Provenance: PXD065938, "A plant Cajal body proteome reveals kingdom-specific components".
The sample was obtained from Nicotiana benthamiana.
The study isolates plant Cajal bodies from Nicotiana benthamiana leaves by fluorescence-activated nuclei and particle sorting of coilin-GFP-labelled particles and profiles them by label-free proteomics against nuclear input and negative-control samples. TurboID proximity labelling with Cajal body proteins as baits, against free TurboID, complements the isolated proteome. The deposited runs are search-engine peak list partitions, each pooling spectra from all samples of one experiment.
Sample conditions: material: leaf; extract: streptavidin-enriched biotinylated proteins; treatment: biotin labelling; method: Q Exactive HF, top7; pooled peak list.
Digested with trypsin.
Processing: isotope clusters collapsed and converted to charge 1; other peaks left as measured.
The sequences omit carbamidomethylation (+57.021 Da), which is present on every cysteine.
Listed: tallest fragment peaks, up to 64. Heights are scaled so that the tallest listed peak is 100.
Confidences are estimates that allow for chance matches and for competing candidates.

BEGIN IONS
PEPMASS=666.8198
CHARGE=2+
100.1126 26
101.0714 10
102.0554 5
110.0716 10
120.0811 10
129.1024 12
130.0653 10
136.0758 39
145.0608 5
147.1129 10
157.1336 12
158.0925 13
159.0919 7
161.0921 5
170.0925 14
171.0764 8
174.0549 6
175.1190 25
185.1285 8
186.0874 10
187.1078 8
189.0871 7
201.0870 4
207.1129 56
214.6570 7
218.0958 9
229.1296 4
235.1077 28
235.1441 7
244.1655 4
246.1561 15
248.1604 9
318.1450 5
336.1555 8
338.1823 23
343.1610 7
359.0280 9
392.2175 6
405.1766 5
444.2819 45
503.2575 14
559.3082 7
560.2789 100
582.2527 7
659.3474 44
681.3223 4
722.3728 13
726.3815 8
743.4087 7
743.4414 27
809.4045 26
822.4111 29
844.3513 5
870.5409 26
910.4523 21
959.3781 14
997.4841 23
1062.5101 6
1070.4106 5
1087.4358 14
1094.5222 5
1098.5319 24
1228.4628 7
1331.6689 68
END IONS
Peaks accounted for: 147.1129 is y1, 248.1604 is y2, 444.2819 is y4, 559.3082 is y5, 722.3728 is y6, 809.4045 is y7, 910.4523 is y8, 997.4841 is y9, 1098.5319 is y10, 235.1077 is b2, 336.1555 is b3, 129.1024 is y1-H2O, 318.1450 is b3-H2O, 405.1766 is b4-H2O, 207.1129 is a2, 120.0811 is imm(F), 136.0758 is imm(Y)
Suggested sequence: SFTSTSYDPVTK
Estimated probability: 0.99
Chemical formula: C59H89N13O22; Intensity explained: 34%; Cleavages seen: 9 of 11; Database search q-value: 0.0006; Precursor neutral mass: 1331.625 Da